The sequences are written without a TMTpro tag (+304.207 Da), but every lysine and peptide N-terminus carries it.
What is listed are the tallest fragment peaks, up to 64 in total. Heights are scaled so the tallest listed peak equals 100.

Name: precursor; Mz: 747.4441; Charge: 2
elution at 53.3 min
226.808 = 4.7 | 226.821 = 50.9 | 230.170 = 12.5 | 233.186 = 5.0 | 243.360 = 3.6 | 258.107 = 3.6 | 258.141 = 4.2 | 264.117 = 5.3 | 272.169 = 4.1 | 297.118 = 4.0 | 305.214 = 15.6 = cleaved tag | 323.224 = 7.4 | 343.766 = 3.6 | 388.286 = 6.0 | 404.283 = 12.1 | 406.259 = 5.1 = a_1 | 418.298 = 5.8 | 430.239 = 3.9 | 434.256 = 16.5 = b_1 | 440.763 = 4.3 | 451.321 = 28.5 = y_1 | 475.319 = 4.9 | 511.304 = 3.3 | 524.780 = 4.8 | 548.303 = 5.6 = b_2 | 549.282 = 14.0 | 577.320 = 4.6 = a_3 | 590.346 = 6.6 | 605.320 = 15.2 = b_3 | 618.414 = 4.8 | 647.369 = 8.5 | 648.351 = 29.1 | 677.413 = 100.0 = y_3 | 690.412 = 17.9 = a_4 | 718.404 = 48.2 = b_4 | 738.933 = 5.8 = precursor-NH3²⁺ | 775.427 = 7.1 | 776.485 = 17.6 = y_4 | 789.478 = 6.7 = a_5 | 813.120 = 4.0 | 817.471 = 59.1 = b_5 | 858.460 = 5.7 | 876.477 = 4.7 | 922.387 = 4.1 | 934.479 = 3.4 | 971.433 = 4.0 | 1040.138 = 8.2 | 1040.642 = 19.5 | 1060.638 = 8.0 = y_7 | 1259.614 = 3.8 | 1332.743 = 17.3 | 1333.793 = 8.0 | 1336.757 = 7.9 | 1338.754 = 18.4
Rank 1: ENGIVPEK [confident, 99%]
Calculated mass: 1492.8746 Da; Error: -0.7 ppm; Intensity explained: 52%; Bonds covered: 6 of 7; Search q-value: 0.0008; Precursor neutral mass: 1492.874 Da

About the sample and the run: Proteins were cut into peptides with trypsin. Spectrometer: Orbitrap Fusion Lumos.